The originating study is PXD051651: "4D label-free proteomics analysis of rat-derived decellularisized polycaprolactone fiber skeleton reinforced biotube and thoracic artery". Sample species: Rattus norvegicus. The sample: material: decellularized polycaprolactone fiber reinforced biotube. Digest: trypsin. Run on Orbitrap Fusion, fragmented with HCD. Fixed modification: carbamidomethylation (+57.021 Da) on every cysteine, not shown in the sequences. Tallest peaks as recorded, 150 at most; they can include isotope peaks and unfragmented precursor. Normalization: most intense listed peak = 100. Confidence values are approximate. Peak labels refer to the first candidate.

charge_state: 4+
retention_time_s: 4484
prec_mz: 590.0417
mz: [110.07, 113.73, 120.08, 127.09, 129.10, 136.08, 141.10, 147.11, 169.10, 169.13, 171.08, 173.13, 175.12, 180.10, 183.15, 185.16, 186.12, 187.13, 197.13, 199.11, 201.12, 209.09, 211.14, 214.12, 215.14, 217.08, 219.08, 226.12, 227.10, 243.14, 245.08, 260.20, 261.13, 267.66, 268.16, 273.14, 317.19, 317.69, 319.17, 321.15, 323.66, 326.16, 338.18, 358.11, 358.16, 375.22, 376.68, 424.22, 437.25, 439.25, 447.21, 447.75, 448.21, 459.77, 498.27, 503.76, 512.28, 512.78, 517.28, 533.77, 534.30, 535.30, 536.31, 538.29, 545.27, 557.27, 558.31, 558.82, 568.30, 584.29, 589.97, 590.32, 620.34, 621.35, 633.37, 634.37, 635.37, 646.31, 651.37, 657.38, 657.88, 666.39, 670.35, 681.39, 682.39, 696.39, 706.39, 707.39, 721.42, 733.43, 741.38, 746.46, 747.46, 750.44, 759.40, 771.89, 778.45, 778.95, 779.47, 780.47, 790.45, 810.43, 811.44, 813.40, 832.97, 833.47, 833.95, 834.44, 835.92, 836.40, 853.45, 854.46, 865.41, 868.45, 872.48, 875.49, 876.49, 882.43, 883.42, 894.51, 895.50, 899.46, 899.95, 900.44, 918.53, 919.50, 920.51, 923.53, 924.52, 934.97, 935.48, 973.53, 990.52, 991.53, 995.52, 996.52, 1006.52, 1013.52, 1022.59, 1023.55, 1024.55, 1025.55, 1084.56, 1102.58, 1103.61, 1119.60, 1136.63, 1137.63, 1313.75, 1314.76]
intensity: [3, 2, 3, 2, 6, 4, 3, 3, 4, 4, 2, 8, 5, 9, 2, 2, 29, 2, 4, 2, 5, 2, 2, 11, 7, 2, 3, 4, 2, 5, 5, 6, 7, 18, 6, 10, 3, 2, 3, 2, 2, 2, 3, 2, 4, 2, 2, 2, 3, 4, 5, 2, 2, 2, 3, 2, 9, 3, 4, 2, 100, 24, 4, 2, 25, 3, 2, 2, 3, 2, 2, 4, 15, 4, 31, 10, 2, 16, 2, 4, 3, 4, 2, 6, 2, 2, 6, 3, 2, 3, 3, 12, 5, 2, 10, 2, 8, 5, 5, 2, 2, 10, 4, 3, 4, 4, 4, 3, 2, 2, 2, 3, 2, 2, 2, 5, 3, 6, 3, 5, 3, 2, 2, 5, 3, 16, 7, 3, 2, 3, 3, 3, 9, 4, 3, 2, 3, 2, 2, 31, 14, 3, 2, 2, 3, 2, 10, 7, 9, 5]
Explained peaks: y1+ = 147.11 | y2+ = 260.20 | y3+ = 375.22 | y4+ = 538.29 | y5+ = 651.37 | y6+ = 750.44 | y8+ = 918.53 | y8++ = 459.77 | y15++ = 899.46 | y16++ = 934.97 | b2+ = 243.14 | b3+ = 358.16 | y1-H2O+ = 129.10 | a2+ = 215.14 | imm(H) = 110.07 | imm(Y) = 136.08 | y16++ M+1 = 935.48
Interpretation: IEDMAMMTHLHEPAVLYN[Deamidated]LK - 90%
Modified residues: deamidation on N18
Molecular formula: C104H165N25O31S3
Intensity explained: 7%